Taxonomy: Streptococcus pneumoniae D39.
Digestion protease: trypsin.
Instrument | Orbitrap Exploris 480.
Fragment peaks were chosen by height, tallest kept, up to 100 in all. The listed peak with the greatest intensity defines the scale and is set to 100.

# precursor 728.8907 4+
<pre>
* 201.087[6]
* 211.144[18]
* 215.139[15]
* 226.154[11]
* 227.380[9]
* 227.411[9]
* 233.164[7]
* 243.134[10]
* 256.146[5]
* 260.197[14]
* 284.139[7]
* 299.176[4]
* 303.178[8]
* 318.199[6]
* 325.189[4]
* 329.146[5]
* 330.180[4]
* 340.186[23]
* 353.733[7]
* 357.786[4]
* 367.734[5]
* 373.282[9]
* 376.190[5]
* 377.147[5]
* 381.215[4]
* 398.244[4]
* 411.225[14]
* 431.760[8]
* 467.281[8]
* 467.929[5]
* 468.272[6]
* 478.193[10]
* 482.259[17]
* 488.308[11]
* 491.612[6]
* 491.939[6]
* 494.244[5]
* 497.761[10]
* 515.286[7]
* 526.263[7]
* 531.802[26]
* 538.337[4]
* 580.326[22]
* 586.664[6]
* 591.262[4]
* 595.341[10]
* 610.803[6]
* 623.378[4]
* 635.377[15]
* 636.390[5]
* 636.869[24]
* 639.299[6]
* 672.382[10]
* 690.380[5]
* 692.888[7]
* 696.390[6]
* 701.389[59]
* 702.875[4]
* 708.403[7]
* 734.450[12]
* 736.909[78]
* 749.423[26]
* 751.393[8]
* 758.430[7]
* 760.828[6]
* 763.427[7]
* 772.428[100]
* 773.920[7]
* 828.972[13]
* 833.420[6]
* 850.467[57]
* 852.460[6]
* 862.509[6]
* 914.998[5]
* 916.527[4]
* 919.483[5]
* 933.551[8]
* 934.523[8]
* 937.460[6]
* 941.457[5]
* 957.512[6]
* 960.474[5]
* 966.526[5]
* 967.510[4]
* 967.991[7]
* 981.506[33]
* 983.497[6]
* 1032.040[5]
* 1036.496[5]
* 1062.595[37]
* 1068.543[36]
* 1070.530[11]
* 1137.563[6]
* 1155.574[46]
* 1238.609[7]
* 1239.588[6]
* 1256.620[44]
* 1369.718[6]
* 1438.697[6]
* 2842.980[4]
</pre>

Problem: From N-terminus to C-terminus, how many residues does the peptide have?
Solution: It has 27 residues.

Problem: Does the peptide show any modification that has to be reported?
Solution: No, there is none to report.

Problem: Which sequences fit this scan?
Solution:
* KPKPSPVQAEPLEAAITSSMTNFDILK 99%

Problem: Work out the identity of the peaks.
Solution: internal-AE 201.087, internal-PL 211.144, internal-IT 215.139, b(2) 226.154, internal-LE 243.134, y(2) 260.197, b(6)^2+ 318.199, internal-PVQ 325.189, internal-QAE 329.146, internal-EPL 340.186, b(7)^2+ 367.734, y(3) 373.282, internal-NFD 377.147, internal-PSPV 381.215, internal-AEPL 411.225, b(8)^2+ 431.760, b(9)^2+ 467.281, b(13)^3+ 467.929, internal-TNFD 478.193, y(8)-H2O^2+ 482.259, y(4) 488.308, b(14)^3+ 491.612, b(15)^3+ 515.286, y(9)-NH3^2+ 526.263, b(10)^2+ 531.802, b(5) 538.337, b(11)^2+ 580.326, b(17)^3+ 586.664, internal-PLEAAI 595.341, b(12)^2+ 636.869, b(13)-NH3^2+ 692.888, b(13)^2+ 701.389, b(7) 734.450, b(14)^2+ 736.909, y(6) 749.423, b(15)-H2O^2+ 763.427, b(15)^2+ 772.428, b(16)^2+ 828.972, y(7) 850.467, b(8) 862.509, b(9)-NH3 916.527, b(9) 933.551, b(19)-H2O^2+ 957.512, b(19)^2+ 966.526, y(8) 981.506, b(20)^2+ 1032.040, b(10) 1062.595, y(9) 1068.543, y(10)-H2O 1137.563, y(10) 1155.574, y(11)-H2O 1238.609, y(11)-NH3 1239.588, y(11) 1256.620, y(12) 1369.718

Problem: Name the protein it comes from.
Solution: Cell cycle protein GpsB (gpsB, Q04M95), residues 63 to 89.